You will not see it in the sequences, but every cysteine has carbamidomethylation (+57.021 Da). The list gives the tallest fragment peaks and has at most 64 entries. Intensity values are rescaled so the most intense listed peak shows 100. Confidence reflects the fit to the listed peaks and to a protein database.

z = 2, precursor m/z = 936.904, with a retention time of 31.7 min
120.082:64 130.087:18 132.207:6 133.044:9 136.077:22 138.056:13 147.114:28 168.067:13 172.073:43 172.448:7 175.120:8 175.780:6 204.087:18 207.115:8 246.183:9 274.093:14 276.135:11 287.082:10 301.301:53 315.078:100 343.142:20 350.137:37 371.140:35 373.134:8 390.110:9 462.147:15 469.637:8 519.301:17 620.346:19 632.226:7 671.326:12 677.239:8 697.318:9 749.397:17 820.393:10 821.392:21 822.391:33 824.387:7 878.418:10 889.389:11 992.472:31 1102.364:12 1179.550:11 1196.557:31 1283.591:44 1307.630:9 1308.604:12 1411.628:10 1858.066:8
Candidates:
- D[Dehydrated]GCFQSGFNEETCLVK - good, 90%
Calculated monoisotopic mass: 1871.7818 Da
Protein match: Interleukin-6 (IL6, P05231)
Location: 99-114
Protein's organism: Homo sapiens
Neutral mass: 1871.793 Da
Order not fixed by the main ion series: D1-C3, G7-F8, C13-L14
Fragment matches: 120.082 [immonium F]; 130.087 [y1-NH3]; 133.044 [immonium C(cam)]; 147.114 [y1]; 246.183 [y2]; 276.135 [internal FQ]; 287.082 [a3]; 315.078 [b3]; 462.147 [b4]; 519.301 [y4]; 620.346 [y5]; 677.239 [b6]; 697.318 [y12-H2O++]; 749.397 [y6]; 878.418 [y7]; 992.472 [y8]; 1179.550 [y10-NH3]; 1196.557 [y10]; 1283.591 [y11]; 1411.628 [y12]

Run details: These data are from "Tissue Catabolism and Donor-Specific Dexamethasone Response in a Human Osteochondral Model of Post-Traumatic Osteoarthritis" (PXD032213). Sample species: Homo sapiens. The sample was digested using trypsin. How were the spectra acquired? On Q Exactive HF-X, using HCD.